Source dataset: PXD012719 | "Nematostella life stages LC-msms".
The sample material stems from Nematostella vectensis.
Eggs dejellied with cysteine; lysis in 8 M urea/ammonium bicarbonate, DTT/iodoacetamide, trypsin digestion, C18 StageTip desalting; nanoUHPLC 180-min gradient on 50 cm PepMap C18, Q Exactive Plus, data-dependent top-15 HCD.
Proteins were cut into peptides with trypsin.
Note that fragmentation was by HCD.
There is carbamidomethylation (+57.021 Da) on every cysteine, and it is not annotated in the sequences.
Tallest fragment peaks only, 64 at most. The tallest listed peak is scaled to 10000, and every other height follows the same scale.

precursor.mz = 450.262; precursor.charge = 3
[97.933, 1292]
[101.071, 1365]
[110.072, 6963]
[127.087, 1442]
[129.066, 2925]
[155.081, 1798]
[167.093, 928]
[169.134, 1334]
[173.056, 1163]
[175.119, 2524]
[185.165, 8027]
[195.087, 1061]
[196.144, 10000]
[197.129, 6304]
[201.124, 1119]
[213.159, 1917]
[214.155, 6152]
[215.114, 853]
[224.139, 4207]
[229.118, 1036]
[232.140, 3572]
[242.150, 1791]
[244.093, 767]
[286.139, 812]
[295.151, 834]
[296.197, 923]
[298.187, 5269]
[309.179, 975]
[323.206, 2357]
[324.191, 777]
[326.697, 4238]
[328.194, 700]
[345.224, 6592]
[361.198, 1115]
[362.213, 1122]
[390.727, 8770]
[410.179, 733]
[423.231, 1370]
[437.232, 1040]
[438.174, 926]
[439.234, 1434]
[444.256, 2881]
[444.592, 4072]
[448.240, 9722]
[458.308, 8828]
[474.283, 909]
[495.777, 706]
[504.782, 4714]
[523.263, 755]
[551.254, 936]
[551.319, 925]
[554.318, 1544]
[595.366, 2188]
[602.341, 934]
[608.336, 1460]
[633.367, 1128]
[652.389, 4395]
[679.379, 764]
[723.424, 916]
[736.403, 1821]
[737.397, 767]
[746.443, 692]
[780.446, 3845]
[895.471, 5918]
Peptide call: QIVIDGAGHLLGR
Confidence: confident
Modifications: none
Monoisotopic mass: 1347.7623 Da
Bond coverage: 11 of 12
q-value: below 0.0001
Protein match: Large ribosomal subunit protein uL13 (NEMVEDRAFT_v1g188032, A7SBZ8)
Organism: Nematostella vectensis
Neutral mass: 1347.764 Da
Identified fragments: {"448.24": "y9++", "458.31": "y4", "390.73": "y8++", "185.17": "IV-CO internal", "110.07": "imm H", "345.22": "y3", "214.16": "a2", "895.47": "y9", "298.19": "y5++", "504.78": "y10++", "652.39": "y6", "326.70": "y6++", "224.14": "b2-H2O", "444.59": "precursor-H2O+++ isotope", "780.45": "y8", "232.14": "y2", "129.07": "GA internal", "444.26": "precursor-H2O+++", "175.12": "y1", "323.21": "b3-H2O", "595.37": "y5", "213.16": "IV internal", "736.40": "b8-H2O", "242.15": "b2", "554.32": "y11++", "608.34": "b6-H2O", "439.23": "y9-H2O++", "101.07": "a1", "173.06": "DG internal", "362.21": "y7++", "201.12": "ID-CO internal", "195.09": "GH internal", "437.23": "b9-H2O++", "229.12": "ID internal", "602.34": "y12-NH3++", "167.09": "GH-CO internal", "551.32": "b5-H2O", "723.42": "y7", "215.11": "y2-NH3", "286.14": "IDG internal", "324.19": "b3-NH3", "244.09": "DGA internal", "679.38": "b7-H2O", "495.78": "y10-H2O++", "328.19": "y3-NH3"}